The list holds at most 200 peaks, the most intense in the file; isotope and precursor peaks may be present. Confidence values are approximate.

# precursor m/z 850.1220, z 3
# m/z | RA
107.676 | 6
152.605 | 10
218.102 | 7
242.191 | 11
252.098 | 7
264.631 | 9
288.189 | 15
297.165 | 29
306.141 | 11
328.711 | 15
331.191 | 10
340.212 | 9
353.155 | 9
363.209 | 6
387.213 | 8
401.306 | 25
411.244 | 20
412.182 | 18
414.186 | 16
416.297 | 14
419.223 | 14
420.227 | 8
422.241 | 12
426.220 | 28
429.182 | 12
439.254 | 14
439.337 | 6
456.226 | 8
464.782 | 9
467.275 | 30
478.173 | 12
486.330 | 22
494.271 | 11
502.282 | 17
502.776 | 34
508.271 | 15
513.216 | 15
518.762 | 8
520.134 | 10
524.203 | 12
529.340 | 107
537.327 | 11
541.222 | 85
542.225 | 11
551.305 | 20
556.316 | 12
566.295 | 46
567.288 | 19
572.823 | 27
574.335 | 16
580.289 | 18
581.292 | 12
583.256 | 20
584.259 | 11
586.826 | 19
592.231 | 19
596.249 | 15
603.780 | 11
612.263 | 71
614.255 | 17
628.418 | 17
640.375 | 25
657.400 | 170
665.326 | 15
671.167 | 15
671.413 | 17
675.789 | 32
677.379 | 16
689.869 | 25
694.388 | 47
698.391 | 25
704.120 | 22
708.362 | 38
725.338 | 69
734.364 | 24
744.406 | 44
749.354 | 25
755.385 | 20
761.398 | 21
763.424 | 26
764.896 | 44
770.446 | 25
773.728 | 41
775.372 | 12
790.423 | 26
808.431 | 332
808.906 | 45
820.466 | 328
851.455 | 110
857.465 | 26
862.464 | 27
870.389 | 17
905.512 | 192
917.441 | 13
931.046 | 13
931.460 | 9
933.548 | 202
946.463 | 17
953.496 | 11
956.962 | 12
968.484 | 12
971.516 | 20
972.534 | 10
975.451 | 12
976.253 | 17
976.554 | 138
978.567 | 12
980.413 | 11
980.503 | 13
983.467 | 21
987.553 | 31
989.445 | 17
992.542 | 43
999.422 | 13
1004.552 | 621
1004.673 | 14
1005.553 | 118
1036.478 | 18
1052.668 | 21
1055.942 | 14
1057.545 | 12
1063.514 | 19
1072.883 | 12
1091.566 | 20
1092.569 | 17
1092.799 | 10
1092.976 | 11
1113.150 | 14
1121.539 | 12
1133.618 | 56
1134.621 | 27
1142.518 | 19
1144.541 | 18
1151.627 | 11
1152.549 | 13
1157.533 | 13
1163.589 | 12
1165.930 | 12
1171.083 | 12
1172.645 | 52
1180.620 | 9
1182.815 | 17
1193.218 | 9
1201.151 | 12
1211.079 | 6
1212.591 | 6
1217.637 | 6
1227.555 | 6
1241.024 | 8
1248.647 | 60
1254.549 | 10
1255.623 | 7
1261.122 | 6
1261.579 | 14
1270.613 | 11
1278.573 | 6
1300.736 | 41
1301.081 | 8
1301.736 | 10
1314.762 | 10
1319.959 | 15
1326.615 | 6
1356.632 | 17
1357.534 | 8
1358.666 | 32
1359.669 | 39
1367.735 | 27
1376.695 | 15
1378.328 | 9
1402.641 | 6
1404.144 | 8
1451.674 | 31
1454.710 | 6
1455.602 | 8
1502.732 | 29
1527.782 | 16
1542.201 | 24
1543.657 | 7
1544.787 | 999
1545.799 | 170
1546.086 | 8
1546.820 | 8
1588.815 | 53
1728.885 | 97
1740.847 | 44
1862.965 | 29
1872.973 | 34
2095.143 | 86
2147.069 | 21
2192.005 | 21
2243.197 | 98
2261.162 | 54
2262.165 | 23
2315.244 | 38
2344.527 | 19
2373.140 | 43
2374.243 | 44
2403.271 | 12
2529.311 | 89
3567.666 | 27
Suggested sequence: FSAFIKNPVPAQDEALYQQLLR
Estimated probability: 0.99
Also possible: none close
Modifications: none
Formula: C118H182N30O33
Monoisotopic mass: 2547.3486 Da
Precursor mass error: -1.7 ppm
Explained intensity: 59%
Bond coverage: 17 of 21
Organism: Homo sapiens
Fragment assignments: 306.141 [b(3)]; 412.182 [int PAQD]; 419.223 [int SAFI]; 420.227 [int SAFI M+1]; 467.275 [y(7)^2]; 494.271 [b(9)-NH3^2]; 502.776 [b(9)^2]; 529.340 [y(4)]; 541.222 [int PAQDE]; 542.225 [int PAQDE M+1]; 551.305 [b(10)^2]; 566.295 [b(5)]; 586.826 [b(11)^2]; 612.263 [int PAQDEA]; 640.375 [y(5)-NH3]; 657.400 [y(5)]; 694.388 [b(6)]; 708.362 [b(13)^2]; 790.423 [b(7)-H2O]; 808.431 [b(7)]; 820.466 [y(6)]; 862.464 [y(15)-NH3^2]; 933.548 [y(7)]; 946.463 [b(17)^2]; 976.554 [a(9)]; 987.553 [y(8)-NH3]; 1004.552 [b(9)]; 1005.553 [b(9) M+1]; 1133.618 [y(9)]; 1134.621 [y(9) M+1]; 1172.645 [b(11)]; 1201.151 [y(21)^2]; 1248.647 [y(10)]; 1359.669 [y(11)-NH3]; 1376.695 [y(11)]; 1527.782 [y(13)-NH3]; 1544.787 [b(14)]; 1545.799 [b(14) M+1]; 1728.885 [b(16)]; 2243.197 [y(19)]; 2261.162 [b(20)]; 2262.165 [b(20) M+1]; 2374.243 [b(21)]

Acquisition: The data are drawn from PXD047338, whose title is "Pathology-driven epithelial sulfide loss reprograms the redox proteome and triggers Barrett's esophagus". Organism of origin: Homo sapiens. Sample conditions: material: esophageal biopsy. The proteins were cleaved with trypsin. Measured on timsTOF Pro 2.